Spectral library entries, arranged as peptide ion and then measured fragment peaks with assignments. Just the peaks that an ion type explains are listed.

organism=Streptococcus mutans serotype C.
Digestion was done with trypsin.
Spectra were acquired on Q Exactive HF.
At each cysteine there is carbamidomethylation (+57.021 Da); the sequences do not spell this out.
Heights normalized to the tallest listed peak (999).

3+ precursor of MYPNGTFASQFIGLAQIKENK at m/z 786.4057
    267.116(999) "a2"
    1000.581(840) "y9"
    830.469(415) "y7"
    518.293(331) "y4"
    1113.652(293) "y10"
    261.156(254) "y2"
    1260.723(232) "y11"
    212.103(214) "int PN"
    372.185(121) "y3-H2O"
    631.375(120) "y5"
    1475.825(106) "y13"
    983.532(91) "y18^2"
    390.200(83) "y3"
    943.547(83) "y8"
    216.098(82) "int SQ"
    200.103(78) "int AQ"
    258.144(75) "int KE"
    446.241(74) "int QFIG"
    759.443(73) "y6"
Chance of being right: 99%

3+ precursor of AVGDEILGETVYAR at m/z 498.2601
    143.118(999) "a2"
    795.398(745) "y7"
    409.218(740) "y3"
    136.075(681) "immonium Y"
    609.334(609) "y5"
    175.119(495) "y1"
    508.287(409) "y4"
    302.095(362) "int GDE"
    777.383(323) "y7-H2O"
    171.112(316) "b2"
    173.056(287) "int GD"
    908.478(268) "y8"
    173.128(191) "int TV-CO"
    738.378(171) "y6"
    392.191(165) "y3-NH3"
    246.157(94) "y2"
    415.180(90) "int GDEI"
    472.204(89) "b5"
    201.124(75) "int TV"
    243.134(71) "int EI"
    343.164(67) "b4"
Chance of being right: 99%

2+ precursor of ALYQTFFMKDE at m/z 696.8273
    136.075(999) "immonium Y"
    157.133(458) "a2"
    391.181(313) "y3"
    292.128(235) "int YQ"
    522.225(231) "y4"
    185.128(215) "b2"
    120.081(176) "immonium F"
    669.293(162) "y5"
    260.142(156) "int MK"
    396.190(141) "int TFF"
    917.408(121) "y7"
    375.167(98) "int MKD"
    249.123(89) "int TF"
    816.361(78) "y6"
    101.071(68) "immonium Q"
    1028.442(67) "y8-NH3"
    295.143(66) "int FF"
    263.086(65) "y2"
    393.176(53) "int YQT"
    104.053(48) "immonium M"
    348.192(48) "b3"
    1209.525(46) "y9+i"
    212.102(43) "int QT-H2O"
    1208.526(41) "y9"
    244.128(41) "int KD"
    148.060(38) "y1"
    230.114(38) "int QT"
Chance of being right: 99%

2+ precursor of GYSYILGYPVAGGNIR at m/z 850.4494
    783.446(999) "y8"
    1003.531(950) "y10"
    1116.616(669) "y11"
    136.075(447) "immonium Y"
    946.516(223) "y9"
    1229.688(152) "y12"
    221.092(150) "b2"
    308.124(146) "b3"
    193.097(142) "a2"
    453.175(136) "b4-H2O"
    290.113(124) "b3-H2O"
    516.287(67) "y5"
    346.176(67) "int SYI-H2O"
    223.107(58) "int YS-CO"
    175.118(58) "y1"
    471.186(54) "b4"
    364.186(51) "int SYI"
    587.329(50) "y6"
    584.269(49) "b5"
    251.102(47) "int YS"
Chance of being right: 90%

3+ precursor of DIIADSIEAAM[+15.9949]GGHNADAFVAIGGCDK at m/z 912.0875
    201.123(999) "a2"
    229.118(860) "b2"
    536.213(826) "y5"
    720.333(563) "y7"
    649.297(330) "y6"
    342.202(313) "b3"
    1037.502(225) "y10"
    479.190(208) "y4"
    1197.524(206) "y24^2+i"
    819.398(175) "y8"
    300.155(170) "int IAD"
    966.463(140) "y9"
    1197.014(122) "y24^2"
    1003.937(120) "y20^2"
    413.237(119) "b4"
    1337.598(116) "y13"
    1588.698(112) "y16"
    1152.512(104) "y23-H2O^2"
    1161.506(99) "y23^2"
    615.294(96) "b6"
    1129.506(95) "y23-CH4SO^2"
    1103.991(94) "y22^2"
    1223.552(94) "y12"
    1165.518(90) "y24-CH4SO^2+i"
    939.404(90) "y19^2"
    597.293(73) "b6-H2O"
    422.172(52) "y3"
    262.140(49) "y2"
    907.414(48) "y19-CH4SO^2"
    903.906(45) "y18^2"
    1165.024(45) "y24-CH4SO^2"
    1474.665(40) "y14"
Chance of being right: 99%